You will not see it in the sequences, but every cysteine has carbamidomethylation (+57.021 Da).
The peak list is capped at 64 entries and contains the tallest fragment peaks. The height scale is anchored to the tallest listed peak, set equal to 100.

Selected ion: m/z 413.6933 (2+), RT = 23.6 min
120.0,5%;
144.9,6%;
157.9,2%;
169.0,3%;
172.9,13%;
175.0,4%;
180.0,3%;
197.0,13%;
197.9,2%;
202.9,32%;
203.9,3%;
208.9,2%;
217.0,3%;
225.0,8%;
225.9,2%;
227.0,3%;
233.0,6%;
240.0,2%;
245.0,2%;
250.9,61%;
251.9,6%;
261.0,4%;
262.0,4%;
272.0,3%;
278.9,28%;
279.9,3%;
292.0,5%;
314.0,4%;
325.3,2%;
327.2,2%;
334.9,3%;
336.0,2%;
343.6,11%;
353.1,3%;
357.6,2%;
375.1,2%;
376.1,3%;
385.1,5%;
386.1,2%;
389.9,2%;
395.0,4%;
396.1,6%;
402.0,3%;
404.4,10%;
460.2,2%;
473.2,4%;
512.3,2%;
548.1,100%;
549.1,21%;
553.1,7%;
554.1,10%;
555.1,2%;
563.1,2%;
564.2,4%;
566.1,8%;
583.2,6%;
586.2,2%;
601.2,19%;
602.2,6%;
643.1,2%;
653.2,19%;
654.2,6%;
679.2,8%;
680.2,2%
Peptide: FMGDGATK
Match probability: 0.95
Formula: C35H55N9O12S | Monoisotopic mass: 825.3691 Da | Matched intensity: 45% | Backbone bonds with an ion: 3 of 7 | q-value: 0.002 | From protein: Prophage repressor CohE (cohE, P75974) | Precursor neutral mass: 825.372 Da | Order not shown by the fragments: G3-D4, G5-K8
Ion assignments:
120.0,5% (?);
144.9,6% (?);
157.9,2% (?);
169.0,3% (?);
172.9,13% (?);
175.0,4% (?);
180.0,3% (?);
197.0,13% (?);
197.9,2% (?);
202.9,32% (?);
203.9,3% (?);
208.9,2% (?);
217.0,3% (?);
225.0,8% (?);
225.9,2% (?);
227.0,3% (?);
233.0,6% (?);
240.0,2% (?);
245.0,2% (?);
250.9,61% (a2);
251.9,6% (?);
261.0,4% (b2-H2O);
262.0,4% (?);
272.0,3% (?);
278.9,28% (b2);
279.9,3% (?);
292.0,5% (?);
314.0,4% (?);
325.3,2% (?);
327.2,2% (?);
334.9,3% (?);
336.0,2% (?);
343.6,11% (?);
353.1,3% (?);
357.6,2% (?);
375.1,2% (?);
376.1,3% (y4);
385.1,5% (?);
386.1,2% (?);
389.9,2% (?);
395.0,4% (?);
396.1,6% (?);
402.0,3% (?);
404.4,10% (p-H2O^2);
460.2,2% (?);
473.2,4% (y5-H2O);
512.3,2% (?);
548.1,100% (y6);
549.1,21% (y6 M+1);
553.1,7% (?);
554.1,10% (?);
555.1,2% (?);
563.1,2% (?);
564.2,4% (?);
566.1,8% (?);
583.2,6% (?);
586.2,2% (?);
601.2,19% (?);
602.2,6% (?);
643.1,2% (?);
653.2,19% (?);
654.2,6% (?);
679.2,8% (y7);
680.2,2% (?)

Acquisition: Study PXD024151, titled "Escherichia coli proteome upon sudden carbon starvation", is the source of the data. Biological source: Escherichia coli. Recorded for this sample: material: cells. Protease: trypsin. Spectra from LTQ Orbitrap Elite, fragmentation method CID. MS2 resolution: low (0.5 m/z tolerance).